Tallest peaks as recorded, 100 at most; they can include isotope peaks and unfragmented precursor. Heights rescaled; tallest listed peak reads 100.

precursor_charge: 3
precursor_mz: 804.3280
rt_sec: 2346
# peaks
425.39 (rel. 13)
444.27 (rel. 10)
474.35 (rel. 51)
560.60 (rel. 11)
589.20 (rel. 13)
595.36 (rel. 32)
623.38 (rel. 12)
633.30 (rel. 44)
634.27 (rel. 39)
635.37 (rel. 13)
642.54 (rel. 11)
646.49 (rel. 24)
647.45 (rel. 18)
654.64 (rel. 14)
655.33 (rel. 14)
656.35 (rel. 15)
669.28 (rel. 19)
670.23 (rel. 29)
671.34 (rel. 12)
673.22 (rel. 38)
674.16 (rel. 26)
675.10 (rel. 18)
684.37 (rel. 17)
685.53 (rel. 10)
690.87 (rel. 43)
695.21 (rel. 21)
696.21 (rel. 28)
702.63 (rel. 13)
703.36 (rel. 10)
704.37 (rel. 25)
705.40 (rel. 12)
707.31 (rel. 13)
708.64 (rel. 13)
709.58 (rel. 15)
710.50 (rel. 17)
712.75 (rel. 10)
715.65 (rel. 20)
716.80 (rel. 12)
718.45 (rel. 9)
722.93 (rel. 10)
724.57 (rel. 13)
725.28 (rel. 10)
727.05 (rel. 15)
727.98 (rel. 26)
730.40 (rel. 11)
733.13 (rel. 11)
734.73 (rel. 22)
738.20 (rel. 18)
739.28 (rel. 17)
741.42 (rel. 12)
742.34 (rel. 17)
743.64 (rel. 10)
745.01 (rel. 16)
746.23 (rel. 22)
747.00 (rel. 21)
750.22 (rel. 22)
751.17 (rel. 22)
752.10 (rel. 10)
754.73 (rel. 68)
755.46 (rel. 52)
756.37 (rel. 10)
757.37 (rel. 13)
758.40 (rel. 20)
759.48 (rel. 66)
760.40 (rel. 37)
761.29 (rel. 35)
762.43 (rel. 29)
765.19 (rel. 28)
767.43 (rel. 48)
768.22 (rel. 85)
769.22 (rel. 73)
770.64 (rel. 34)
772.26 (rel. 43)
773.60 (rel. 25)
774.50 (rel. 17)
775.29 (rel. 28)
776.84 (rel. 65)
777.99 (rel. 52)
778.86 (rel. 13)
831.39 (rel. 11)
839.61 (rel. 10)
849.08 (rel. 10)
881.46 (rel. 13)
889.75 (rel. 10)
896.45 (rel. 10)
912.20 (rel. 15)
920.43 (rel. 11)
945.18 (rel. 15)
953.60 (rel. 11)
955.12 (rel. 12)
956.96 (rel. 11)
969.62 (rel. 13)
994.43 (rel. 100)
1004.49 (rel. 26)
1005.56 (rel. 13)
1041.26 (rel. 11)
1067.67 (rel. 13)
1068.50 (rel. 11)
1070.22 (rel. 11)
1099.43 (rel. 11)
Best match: LTPLPEDNS(ph)M(ox)NVDQDGDPSDR
Estimated confidence: 0.65
Alternative assignments: LT(ph)PLPEDNSM(ox)NVDQDGDPSDR, probability 0.25
Same sequence; the site is what is uncertain.
Protein's organism: Homo sapiens
Observed mass: 2409.962 Da
Matched peaks (first sequence): 425.39: b4, 474.35: y4, 589.20: y5, 704.37: b12++, 776.84: b14-H3PO4++, 1004.49: y9, 1005.56: y9 M+1

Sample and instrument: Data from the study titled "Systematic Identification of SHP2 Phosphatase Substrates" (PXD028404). Species sampled: Homo sapiens. Recorded for this sample: strain: HEK293 SHP2 knockout; material: cells; genotype: wild-type SHP2; treatment: EGF; extract: global, PT66 phosphotyrosine antibody and PolyMAC enrichment. Cleavage enzyme: trypsin. Mass spectrometer: LTQ Orbitrap Velos. Fragmentation method: CID. The fragment scans are low resolution (about ±0.5 m/z).